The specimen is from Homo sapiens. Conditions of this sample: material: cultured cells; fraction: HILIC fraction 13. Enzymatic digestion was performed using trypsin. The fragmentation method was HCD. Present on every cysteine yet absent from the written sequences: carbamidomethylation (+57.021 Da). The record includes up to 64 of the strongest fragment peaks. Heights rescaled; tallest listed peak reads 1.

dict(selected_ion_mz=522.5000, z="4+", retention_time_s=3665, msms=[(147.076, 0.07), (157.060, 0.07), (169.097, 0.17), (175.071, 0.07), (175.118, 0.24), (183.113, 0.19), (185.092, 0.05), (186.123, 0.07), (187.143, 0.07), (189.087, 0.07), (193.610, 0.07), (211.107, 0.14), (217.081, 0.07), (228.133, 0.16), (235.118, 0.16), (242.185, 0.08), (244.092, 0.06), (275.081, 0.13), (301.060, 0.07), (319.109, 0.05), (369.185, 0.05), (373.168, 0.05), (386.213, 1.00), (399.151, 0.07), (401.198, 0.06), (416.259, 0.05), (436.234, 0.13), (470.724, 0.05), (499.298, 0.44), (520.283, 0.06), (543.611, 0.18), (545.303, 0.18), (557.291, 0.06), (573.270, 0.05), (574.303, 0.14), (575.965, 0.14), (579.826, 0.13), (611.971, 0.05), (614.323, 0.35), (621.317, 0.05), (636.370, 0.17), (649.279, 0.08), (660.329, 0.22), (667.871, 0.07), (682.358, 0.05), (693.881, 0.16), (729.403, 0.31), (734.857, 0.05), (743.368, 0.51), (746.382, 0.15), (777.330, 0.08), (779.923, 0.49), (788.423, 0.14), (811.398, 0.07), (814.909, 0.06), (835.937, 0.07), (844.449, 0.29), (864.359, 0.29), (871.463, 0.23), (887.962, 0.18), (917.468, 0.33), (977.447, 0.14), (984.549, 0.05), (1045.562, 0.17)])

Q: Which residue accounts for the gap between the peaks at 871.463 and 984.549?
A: Observed difference: 113.086. Matching residue: leucine or isoleucine (L/I). Residue mass: 113.084.

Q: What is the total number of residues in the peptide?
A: Peptide length = 17 residues.

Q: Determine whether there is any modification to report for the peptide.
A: The answer is no.

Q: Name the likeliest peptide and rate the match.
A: NCSPHMNVYLKEDIPNR (0.99)

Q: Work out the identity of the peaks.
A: 175.118 = y1 | 185.092 = internal SP | 193.610 = y3++ | 235.118 = internal PH | 242.185 = internal LK | 275.081 = b2 | 369.185 = y3-NH3 | 373.168 = internal KED | 386.213 = y3 | 436.234 = y7++ | 499.298 = y4 | 543.611 = y13+++ | 574.303 = y9++ | 575.965 = y14+++ | 614.323 = y5 | 743.368 = y6 | 746.382 = y12++ | 814.909 = y13++ | 871.463 = y7 | 984.549 = y8

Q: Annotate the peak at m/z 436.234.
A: m/z 436.234 represents y7++, namely the last 7 residues (KEDIPNR), charge 2+.

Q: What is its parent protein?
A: Bis(5'-adenosyl)-triphosphatase ENPP4 (ENPP4, Q9Y6X5), residues 286 to 302.

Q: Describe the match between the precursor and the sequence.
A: The computed m/z is 522.5004; the error is therefore -0.7 ppm.

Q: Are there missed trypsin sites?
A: 1 left uncut: after K11.